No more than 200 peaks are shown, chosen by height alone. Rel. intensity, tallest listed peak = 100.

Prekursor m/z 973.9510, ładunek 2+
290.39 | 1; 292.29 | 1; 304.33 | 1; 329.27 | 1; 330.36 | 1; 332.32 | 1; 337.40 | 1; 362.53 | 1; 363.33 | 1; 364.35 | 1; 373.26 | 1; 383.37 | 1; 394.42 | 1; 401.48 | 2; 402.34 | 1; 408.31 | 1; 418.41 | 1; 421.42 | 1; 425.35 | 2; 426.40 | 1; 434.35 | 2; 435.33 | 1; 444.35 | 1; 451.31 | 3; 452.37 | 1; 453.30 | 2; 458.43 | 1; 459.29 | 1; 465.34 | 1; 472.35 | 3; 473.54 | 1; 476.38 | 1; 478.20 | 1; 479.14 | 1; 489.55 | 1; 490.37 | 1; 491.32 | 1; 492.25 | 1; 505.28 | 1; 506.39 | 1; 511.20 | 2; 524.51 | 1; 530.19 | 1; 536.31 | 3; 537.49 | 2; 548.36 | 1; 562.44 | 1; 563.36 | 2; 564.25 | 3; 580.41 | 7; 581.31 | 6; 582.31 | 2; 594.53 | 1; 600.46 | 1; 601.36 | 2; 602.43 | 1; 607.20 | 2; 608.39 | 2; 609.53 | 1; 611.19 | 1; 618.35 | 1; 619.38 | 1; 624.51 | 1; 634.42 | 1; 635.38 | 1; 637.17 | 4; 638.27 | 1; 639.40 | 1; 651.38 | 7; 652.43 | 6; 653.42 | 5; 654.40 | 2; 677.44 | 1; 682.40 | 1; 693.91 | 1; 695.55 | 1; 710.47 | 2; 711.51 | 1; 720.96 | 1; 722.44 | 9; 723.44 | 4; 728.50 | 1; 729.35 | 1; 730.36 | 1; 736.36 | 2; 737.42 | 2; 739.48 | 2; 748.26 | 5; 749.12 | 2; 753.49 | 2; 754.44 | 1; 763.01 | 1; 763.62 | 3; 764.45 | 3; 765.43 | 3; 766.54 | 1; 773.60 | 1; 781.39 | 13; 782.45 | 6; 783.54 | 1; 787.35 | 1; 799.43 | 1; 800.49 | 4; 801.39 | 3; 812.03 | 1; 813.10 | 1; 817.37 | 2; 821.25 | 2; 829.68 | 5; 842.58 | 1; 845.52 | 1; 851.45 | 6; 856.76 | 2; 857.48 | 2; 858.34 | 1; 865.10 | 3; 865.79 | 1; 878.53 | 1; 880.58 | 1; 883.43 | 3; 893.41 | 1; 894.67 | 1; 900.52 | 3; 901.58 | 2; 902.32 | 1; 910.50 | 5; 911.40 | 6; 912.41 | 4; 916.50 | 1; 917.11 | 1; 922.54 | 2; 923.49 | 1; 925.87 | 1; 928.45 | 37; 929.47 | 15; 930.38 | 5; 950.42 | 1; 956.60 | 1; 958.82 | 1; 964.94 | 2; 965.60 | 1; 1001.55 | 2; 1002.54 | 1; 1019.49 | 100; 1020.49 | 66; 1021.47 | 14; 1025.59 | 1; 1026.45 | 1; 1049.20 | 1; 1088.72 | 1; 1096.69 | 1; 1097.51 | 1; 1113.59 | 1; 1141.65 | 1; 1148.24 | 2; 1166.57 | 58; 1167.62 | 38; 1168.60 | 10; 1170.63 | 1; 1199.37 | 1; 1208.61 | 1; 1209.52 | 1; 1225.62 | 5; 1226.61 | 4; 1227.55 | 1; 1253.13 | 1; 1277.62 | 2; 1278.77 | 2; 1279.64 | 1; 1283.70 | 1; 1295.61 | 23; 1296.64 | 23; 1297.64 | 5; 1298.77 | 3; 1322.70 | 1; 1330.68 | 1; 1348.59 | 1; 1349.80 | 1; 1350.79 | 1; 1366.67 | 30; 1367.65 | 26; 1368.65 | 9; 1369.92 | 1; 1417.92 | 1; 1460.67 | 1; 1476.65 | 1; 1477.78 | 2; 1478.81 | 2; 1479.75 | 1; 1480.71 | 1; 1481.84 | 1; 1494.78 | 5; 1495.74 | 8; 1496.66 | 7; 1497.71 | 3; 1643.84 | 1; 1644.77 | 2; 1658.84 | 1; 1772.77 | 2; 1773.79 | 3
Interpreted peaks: 451.31 y3 +FER, 580.41 y4 +E, 651.38 y5 +A, 722.44 y6 +A, 851.45 y7 +E, 922.54 y8 +A, 1019.49 y9 +P, 1166.57 y10 +F, 1295.61 y11 +E, 1366.67 y12 +A, 1494.78 y13 +Q, 865.10 y15++ +AY, 453.30 b4, 581.31 b5 +Q, 781.39 b7 +AE, 928.45 b8 +F, 1225.62 b11 +PAE, 1296.64 b12 +A, 1496.66 b14 +AE, 1772.77 b16 +FE, 564.25 b5-NH3, 764.45 b7-NH3, 910.50 b8-H2O, 911.40 b8-NH3, 452.37 y3 isotope, 582.31 b5 isotope, 723.44 y6 isotope, 782.45 b7 isotope, 912.41 b8-NH3 isotope, 923.49 y8 isotope, 929.47 b8 isotope, 1020.49 y9 isotope, 1167.62 y10 isotope, 1226.61 b11 isotope, 1297.64 b12 isotope, 1497.71 b14 isotope, 1773.79 b16 isotope
Shortlist:
1) FAAYQAEFPAEAAEFER, 99%
Modified residues: none; Formula: C90H123N21O28; Backbone bonds with an ion: 13 of 16; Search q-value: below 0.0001; Neutral mass: 1945.887 Da

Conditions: Species in the dataset: Bathymodiolus thermophilus and Bathymodiolus azoricus. Experimental condition: material: gill tissue. The digesting enzyme was trypsin. Low-resolution MS/MS; allow 0.5 m/z on fragment masses.